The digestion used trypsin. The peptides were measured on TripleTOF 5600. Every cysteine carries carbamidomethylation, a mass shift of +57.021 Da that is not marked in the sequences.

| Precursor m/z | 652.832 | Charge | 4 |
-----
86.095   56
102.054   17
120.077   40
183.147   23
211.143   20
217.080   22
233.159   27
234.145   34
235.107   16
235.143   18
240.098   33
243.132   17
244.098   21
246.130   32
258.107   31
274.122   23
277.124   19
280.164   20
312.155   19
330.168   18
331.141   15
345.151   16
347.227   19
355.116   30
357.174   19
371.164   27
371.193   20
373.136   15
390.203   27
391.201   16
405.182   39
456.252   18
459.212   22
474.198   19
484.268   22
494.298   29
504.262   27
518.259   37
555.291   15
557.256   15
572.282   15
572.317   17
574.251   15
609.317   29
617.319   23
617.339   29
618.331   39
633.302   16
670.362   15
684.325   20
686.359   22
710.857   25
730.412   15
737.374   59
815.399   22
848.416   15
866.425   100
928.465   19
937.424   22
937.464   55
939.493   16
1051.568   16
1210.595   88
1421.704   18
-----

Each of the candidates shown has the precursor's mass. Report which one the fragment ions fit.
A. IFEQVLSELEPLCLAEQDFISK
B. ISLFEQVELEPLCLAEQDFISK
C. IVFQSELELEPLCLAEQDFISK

(A)
The matched b and y ions number 13 for A, 9 for B and 9 for C.

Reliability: 99%
Peak annotations: 234.145 = y2; 347.227 = y3; 494.298 = y4; 609.317 = y5; 737.374 = y6; 866.425 = y7; 937.464 = y8; 1210.595 = y10; 710.857 = y12++; 390.203 = b3; 518.259 = b4; 617.339 = b5; 730.412 = b6; 848.416 = y7-H2O; 928.465 = b8-H2O; 312.155 = int LSE-H2O; 330.168 = int LSE; 357.174 = int EQV; 373.136 = int EQD; 474.198 = int CLAE; 555.291 = int PLCLA; 86.095 = Imm-L/I; 102.054 = Imm-E